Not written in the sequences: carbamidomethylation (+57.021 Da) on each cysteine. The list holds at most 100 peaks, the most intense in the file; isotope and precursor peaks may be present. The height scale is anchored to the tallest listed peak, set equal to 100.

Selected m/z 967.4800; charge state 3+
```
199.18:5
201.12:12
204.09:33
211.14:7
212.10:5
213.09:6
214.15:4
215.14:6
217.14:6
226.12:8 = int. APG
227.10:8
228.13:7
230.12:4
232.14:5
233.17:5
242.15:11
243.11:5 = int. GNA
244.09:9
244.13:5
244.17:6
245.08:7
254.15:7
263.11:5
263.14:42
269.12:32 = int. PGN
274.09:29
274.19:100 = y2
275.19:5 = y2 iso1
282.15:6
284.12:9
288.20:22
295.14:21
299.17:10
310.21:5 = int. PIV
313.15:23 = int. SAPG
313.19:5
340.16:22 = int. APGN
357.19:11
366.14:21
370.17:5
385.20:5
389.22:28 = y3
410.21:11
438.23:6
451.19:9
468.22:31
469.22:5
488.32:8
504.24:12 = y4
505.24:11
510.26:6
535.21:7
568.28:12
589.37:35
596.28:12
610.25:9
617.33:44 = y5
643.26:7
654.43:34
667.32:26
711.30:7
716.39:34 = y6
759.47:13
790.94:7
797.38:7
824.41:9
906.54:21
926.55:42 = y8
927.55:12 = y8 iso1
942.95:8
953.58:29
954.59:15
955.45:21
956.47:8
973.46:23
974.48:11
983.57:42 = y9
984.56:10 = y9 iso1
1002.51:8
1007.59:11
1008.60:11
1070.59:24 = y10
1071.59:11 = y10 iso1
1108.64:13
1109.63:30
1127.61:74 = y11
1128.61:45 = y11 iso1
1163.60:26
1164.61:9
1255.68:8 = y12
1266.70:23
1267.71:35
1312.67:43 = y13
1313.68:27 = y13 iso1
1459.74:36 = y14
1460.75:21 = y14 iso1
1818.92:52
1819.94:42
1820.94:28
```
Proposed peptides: {"(+42.01)-LGCGWATSAPGNARFGQGSGPIVLDDVR": "90%"}
Mods: acetylation on the N-terminus; Precursor mass error: +5.0 ppm; Matched intensity: 41%; Backbone bonds with an ion: 12 of 27; Protein match: Scavenger receptor cysteine-rich domain-containing protein DMBT1 (DMBT1, Q9UGM3); Neutral mass: 2899.418 Da; Order not shown by the fragments: L1-R14, P21-I22, V27-R28

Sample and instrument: The origin of the sample is Homo sapiens. Conditions of this sample: material: colon mucosa biopsy (sigmoid); clinical group: ulcerative colitis (non-inflamed tissue); method: nanoLC C18, Q Exactive Plus, positive DDA, label-free. Fragmentation type: HCD.